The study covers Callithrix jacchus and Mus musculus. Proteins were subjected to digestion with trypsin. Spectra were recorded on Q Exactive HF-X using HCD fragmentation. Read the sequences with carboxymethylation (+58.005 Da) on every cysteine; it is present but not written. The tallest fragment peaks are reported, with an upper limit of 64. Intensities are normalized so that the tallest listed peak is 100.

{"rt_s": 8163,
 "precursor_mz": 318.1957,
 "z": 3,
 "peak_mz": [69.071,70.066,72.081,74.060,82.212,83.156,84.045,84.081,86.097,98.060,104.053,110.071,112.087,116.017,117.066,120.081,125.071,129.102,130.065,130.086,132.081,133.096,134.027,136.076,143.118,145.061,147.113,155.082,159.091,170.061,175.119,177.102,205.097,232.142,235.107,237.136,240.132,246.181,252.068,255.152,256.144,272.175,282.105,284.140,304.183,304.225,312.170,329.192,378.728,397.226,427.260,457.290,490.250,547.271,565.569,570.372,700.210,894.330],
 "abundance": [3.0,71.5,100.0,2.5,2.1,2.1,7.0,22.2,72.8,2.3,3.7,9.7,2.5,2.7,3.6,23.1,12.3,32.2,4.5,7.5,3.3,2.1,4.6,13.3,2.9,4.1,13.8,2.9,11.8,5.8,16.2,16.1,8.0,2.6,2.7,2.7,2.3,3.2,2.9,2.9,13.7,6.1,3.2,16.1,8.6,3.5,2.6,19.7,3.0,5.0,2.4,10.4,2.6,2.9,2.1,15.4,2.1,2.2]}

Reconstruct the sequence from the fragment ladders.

Precursor at m/z 318.1957 and 3+, hence neutral mass 951.565 Da.

y ladder from the C-terminus, baseline water + proton = 19.018:
y1 175.119: +156.101 = R
y2 232.142: +57.023 = G
y3 329.192: +97.050 = P
y4 457.290: +128.098 = K
y5 570.372: +113.082 = L/I
From the last y ion to the intact peptide (MH+): 382.20 = a gap, not read here

That gives [gap 382.20]LKPGR; these steps do not settle the rest. Read L as L or I.

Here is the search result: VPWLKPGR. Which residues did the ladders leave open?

382.20 Da is VPW, whose residues add up to 382.200.
Calculated mass 951.565 Da; observed 951.565 Da.

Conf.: 0.99
Fragment matches:
72.08 → immonium V
86.10 → immonium L/I
70.07 → immonium P
84.08 → immonium K-NH3
329.19 → y3
175.12 → y1
284.14 → int. PW
570.37 → y5
256.14 → int. PW-CO
159.09 → immonium W
457.29 → y4
304.18 → b5-NH3++
397.23 → int. PWL
378.73 → y6++
155.08 → int. PG
232.14 → y2
312.17 → y3-NH3
112.09 → immonium R-NH3
427.26 → y7++